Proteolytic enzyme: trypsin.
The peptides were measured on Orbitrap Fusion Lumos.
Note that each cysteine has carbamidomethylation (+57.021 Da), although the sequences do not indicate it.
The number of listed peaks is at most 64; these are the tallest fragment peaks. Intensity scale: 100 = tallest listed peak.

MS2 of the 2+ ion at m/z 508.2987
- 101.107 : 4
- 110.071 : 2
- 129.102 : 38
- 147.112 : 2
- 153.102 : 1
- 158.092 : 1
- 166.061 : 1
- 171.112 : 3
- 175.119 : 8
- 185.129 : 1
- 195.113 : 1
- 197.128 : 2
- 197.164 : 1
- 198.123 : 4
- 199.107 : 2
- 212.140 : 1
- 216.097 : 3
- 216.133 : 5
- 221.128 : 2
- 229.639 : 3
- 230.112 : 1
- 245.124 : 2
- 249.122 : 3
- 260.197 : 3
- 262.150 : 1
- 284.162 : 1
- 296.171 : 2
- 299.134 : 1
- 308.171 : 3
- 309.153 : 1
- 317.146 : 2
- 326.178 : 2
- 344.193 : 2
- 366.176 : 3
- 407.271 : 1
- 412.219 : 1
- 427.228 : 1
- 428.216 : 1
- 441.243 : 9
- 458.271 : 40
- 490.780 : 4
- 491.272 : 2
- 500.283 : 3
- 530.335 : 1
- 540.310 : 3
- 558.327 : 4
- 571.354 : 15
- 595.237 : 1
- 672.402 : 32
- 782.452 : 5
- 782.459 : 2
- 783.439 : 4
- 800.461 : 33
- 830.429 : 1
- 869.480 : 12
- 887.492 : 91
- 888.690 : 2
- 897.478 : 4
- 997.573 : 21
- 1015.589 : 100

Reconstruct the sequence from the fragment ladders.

The 2+ precursor at m/z 508.2987 corresponds to a neutral mass of 1014.583 Da.

y ladder (C-terminus first), start = water + proton (19.018):
y1 175.119: +156.101 = R
y2 262.150: +87.031 = S
y4 458.271: +196.121 = a gap that may be P + V (this step gives no order)
y5 571.354: +113.083 = L/I
y6 672.402: +101.048 = T
y7 800.461: +128.059 = Q
y8 887.492: +87.031 = S
From the last y ion up to MH+: 128.10 = K

b-ion series, N-terminus onward, starting at 1.007 (a proton):
b2 216.133: +215.126 = a gap that may be K + S (this step gives no order)
b3 344.193: +128.060 = Q
b5 558.327: +214.134 = a gap that may be L/I + T (this step gives no order)

Partial sequence: KSQTL[196.121 Da]SR. L stands for leucine or isoleucine, which have the same mass.

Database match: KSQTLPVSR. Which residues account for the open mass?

Gap 196.121 -> PV (196.121)
Peptide mass: 1014.582 Da (calculated).

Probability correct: 99%
Fragment matches:
- p, 1015.59
- y8, 887.49
- y4, 458.27
- y7, 800.46
- y6, 672.40
- y5, 571.35
- y8-H2O, 869.48
- y4-NH3, 441.24
- y1, 175.12
- y7-H2O, 782.45
- b2, 216.13
- y7-NH3, 783.44
- a1, 101.11
- b2-H2O, 198.12
- b5, 558.33
- b5-H2O, 540.31
- SQ internal, 216.10
- y4^2, 229.64
- b3-H2O, 326.18
- y2-NH3, 245.12
- y4-NH3^2, 221.13
- b3, 344.19
- SQT internal, 317.15
- b2-NH3, 199.11
- PV internal, 197.13
- y1-NH3, 158.09
- y2, 262.15
- QT internal, 230.11
- b4-H2O, 427.23
- b4-NH3, 428.22
- SQT-H2O internal, 299.13
- PVS internal, 284.16